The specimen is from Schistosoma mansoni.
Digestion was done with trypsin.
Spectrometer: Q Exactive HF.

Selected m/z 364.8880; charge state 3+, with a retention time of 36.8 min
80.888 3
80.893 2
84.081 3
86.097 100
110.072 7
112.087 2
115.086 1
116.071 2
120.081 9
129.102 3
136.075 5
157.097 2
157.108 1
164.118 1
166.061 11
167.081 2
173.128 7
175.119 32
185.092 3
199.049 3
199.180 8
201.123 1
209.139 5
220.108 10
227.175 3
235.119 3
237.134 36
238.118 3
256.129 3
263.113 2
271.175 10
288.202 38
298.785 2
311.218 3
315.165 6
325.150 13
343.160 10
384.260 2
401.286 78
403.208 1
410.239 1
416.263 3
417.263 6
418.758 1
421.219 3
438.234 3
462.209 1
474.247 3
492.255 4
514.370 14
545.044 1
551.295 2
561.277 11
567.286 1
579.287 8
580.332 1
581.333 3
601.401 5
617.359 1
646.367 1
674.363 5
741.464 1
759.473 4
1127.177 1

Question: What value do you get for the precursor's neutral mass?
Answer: 1091.642 Da, obtained as 3 × (m/z − 1.00728).

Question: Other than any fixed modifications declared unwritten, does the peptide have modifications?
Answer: None.

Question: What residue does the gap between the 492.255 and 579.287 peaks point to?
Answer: It works out to 87.032, which fits serine (S) (residue mass 87.032).

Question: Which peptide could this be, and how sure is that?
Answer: VHPSASIILR, 0.99

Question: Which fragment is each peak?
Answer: 175.119 y1, 288.202 y2, 401.286 y3, 514.370 y4, 601.401 y5, 759.473 y7, 237.134 b2, 421.219 b4, 492.255 b5, 579.287 b6, 157.108 y1-18, 271.175 y2-17, 384.260 y3-17, 741.464 y7-18, 403.208 b4-18, 474.247 b5-18, 561.277 b6-18, 674.363 b7-18, 209.139 a2, 551.295 a6, 157.097 int. PS-28, 167.081 int. PS-18, 173.128 int. SI-28, 185.092 int. PS, 199.180 int. II-28, 201.123 int. SI, 227.175 int. II, 235.119 int. HP, 238.118 int. PSA-18, 256.129 int. PSA, 343.160 int. PSAS, 86.097 Imm-L/I, 110.072 Imm-H, 112.087 Imm-R-17

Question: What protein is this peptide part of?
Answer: T-complex protein 1 subunit alpha (TCP-1A, Q94757), residues 366 to 375; it is shared, with other genes numbering 1.

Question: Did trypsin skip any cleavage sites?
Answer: There are none.

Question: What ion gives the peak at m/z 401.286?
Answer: At m/z 401.286: y3, corresponding to the last 3 residues (ILR), charge 1+.